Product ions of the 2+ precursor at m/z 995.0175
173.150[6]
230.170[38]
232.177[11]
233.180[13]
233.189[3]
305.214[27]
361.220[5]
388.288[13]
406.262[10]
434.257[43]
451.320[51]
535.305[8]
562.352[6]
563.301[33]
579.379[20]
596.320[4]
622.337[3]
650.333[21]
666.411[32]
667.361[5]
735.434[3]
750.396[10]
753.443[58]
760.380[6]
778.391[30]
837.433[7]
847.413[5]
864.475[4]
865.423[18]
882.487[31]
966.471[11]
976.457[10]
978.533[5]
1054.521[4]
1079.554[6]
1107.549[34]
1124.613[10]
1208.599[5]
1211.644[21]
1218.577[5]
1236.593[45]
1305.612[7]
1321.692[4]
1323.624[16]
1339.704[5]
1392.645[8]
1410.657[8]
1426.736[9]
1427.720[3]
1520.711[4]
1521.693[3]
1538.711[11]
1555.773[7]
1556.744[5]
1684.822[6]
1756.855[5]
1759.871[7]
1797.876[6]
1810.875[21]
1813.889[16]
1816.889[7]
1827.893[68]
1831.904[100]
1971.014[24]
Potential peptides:
- [TMTpro]-EESQSELESSQK[TMTpro] (99%)
PTMs: a TMTpro tag on the N-terminus and a TMTpro tag on K12
Elemental formula: C70[13C]14H139N17[15N]4O33
Explained intensity: 62%
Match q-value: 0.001
Neutral mass: 1988.020 Da
Order taken from the database: E6-L7
Explained peaks: cleaved tag (305.214), a1 (406.262), b1 (434.257), y1 (451.320), a2 (535.305), y2-NH3 (562.352), b2 (563.301), y2 (579.379), a3 (622.337), b3 (650.333), y3 (666.411), y4-H2O (735.434), a4 (750.396), y4 (753.443), b4-H2O (760.380), b4 (778.391), a5 (837.433), b5-H2O (847.413), y5-H2O (864.475), b5 (865.423), y5 (882.487), b6-H2O (976.457), a7 (1079.554), b7 (1107.549), y7 (1124.613), a8 (1208.599), y8 (1211.644), b8-H2O (1218.577), b8 (1236.593), b9-H2O (1305.612), y9-H2O (1321.692), b9 (1323.624), y9 (1339.704), b10-H2O (1392.645), b10 (1410.657), y10 (1426.736), b11-H2O (1520.711), b11-NH3 (1521.693), b11 (1538.711), y11 (1555.773)

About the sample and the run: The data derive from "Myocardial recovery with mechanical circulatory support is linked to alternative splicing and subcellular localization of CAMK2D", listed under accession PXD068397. The biological material was derived from Homo sapiens. Digestion: trypsin. Measured on Q Exactive HF-X. Charge deconvolution was applied to those fragments whose charge was readable.